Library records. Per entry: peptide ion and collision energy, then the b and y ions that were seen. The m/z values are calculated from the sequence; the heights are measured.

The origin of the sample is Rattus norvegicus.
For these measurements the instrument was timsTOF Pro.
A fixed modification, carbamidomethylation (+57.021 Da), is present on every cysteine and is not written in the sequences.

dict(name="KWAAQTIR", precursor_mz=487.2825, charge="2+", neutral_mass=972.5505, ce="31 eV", peaks=[
    (386.219,16,"b3"),
    (389.251,37,"y3"),
    (457.256,29,"b4"),
    (517.309,18,"y4"),
    (588.346,54,"y5"),
    (659.383,100,"y6"),
    (686.362,7,"b6"),
    (845.463,93,"y7")
])

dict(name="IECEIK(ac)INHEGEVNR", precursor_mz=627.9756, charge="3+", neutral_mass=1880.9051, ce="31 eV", peaks=[
    (243.134,80,"b2"),
    (403.165,24,"b3"),
    (517.273,54,"y4"),
    (532.207,59,"b4"),
    (534.265,37,"y9^2+"),
    (574.294,19,"y5"),
    (619.318,100,"y10^2+"),
    (675.860,54,"y11^2+"),
    (703.337,38,"y6"),
    (740.381,56,"y12^2+"),
    (815.397,43,"b6"),
    (820.396,72,"y13^2+"),
    (840.396,42,"y7"),
    (884.918,40,"y14^2+"),
    (954.439,32,"y8"),
    (1067.523,34,"y9"),
    (1237.628,28,"y10")
])

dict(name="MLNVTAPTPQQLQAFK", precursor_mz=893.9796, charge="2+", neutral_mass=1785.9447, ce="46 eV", peaks=[
    (359.175,73,"b3"),
    (458.243,52,"b4"),
    (493.277,63,"y4"),
    (559.291,97,"b5"),
    (606.361,100,"y5"),
    (630.328,47,"b6"),
    (734.420,78,"y6"),
    (828.428,82,"b8"),
    (862.478,51,"y7"),
    (959.531,31,"y8"),
    (1060.579,36,"y9"),
    (1157.631,54,"y10"),
    (1181.598,28,"b11"),
    (1228.668,41,"y11"),
    (1329.716,37,"y12")
])

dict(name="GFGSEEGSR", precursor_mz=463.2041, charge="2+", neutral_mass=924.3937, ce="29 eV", peaks=[
    (319.172,16,"y3"),
    (448.215,23,"y4"),
    (577.258,26,"y5"),
    (607.236,6,"b6"),
    (664.257,5,"b7"),
    (664.290,49,"y6"),
    (721.311,100,"y7")
])

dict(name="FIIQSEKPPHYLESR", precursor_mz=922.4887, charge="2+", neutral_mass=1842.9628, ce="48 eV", peaks=[
    (261.160,100,"b2"),
    (262.151,73,"y2"),
    (374.244,62,"b3"),
    (391.194,47,"y3"),
    (502.302,97,"b4"),
    (589.334,51,"b5"),
    (667.341,35,"y5"),
    (718.377,38,"b6"),
    (846.472,28,"b7"),
    (901.453,58,"y7"),
    (943.525,40,"b8"),
    (998.505,71,"y8"),
    (1126.600,27,"y9"),
    (1342.675,40,"y11"),
    (1583.818,36,"y13")
])

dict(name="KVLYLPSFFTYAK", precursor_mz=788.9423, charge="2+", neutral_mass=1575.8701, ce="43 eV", peaks=[
    (341.255,100,"b3"),
    (482.261,41,"y4"),
    (504.318,40,"b4"),
    (617.402,47,"b5"),
    (629.329,63,"y5"),
    (776.398,8,"y6"),
    (863.430,24,"y7"),
    (948.555,29,"b8"),
    (960.483,84,"y8"),
    (1073.567,37,"y9"),
    (1236.630,44,"y10")
])